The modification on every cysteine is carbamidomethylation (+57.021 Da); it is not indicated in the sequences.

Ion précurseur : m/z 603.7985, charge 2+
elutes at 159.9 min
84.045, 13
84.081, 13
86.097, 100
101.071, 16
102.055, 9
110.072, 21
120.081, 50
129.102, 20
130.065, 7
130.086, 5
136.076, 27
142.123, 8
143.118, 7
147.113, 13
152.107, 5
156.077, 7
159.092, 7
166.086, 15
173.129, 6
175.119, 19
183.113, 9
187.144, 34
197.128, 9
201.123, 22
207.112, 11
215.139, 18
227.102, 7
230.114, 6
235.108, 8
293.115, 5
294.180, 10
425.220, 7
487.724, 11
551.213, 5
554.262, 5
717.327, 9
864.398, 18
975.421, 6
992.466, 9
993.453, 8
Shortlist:
1. LTQFYEMFK (confidence 99%)
Modified residues: none; Elemental formula: C58H83N11O15S; Calculated mass: 1205.5791 Da; Matched intensity: 71%; Cleavages seen: 7 of 8; Taxon: Homo sapiens; Neutral mass: 1205.582 Da; Order not fixed by the main ion series: L1-T2
Matched peaks: [(84.045, "E-18 immonium"), (84.081, "K-17 immonium"), (86.097, "L/I immonium"), (101.071, "Q immonium"), (102.055, "E immonium"), (120.081, "F immonium"), (129.102, "y1-18"), (130.086, "y1-17"), (136.076, "Y immonium"), (147.113, "y1"), (187.144, "a2"), (197.128, "b2-18"), (215.139, "b2"), (230.114, "TQ internal"), (293.115, "YE internal"), (294.180, "y2"), (425.220, "y3"), (487.724, "y7-18^2"), (554.262, "y4"), (717.327, "y5"), (864.398, "y6"), (975.421, "y7-17"), (992.466, "y7")]

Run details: Sample species: Homo sapiens. Fragmentation by HCD.